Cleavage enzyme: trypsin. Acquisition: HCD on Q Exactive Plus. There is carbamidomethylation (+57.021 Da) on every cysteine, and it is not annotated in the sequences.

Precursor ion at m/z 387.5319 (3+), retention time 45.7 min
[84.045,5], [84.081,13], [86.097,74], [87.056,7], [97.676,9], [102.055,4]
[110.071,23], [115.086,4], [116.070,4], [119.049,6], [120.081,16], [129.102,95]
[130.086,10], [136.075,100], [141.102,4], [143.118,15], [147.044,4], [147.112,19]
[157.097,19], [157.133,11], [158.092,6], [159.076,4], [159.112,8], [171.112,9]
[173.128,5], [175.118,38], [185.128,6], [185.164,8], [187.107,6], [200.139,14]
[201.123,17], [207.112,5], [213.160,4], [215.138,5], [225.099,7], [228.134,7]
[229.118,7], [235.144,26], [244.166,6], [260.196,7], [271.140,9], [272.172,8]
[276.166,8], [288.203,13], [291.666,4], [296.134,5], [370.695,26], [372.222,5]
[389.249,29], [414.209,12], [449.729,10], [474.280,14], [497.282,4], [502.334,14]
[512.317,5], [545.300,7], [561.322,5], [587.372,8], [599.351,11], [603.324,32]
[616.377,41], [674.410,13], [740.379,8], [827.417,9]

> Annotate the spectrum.
136.075 -> immonium Y | 86.097 -> immonium L/I | 175.118 -> y1 | 603.324 -> y4 | 235.144 -> a2 | 370.695 -> y5++ | 110.071 -> immonium H | 143.118 -> VA-CO internal | 474.280 -> y3 | 288.203 -> y2 | 414.209 -> y6++ | 449.729 -> y7++ | 171.112 -> VA internal | 827.417 -> y6 | 740.379 -> y5 | 225.099 -> SH internal | 158.092 -> y1-NH3 | 84.045 -> immonium E-H2O | 296.134 -> ASH internal | 159.076 -> AS internal | 102.055 -> immonium E

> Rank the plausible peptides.
* YVASHEWLR (high)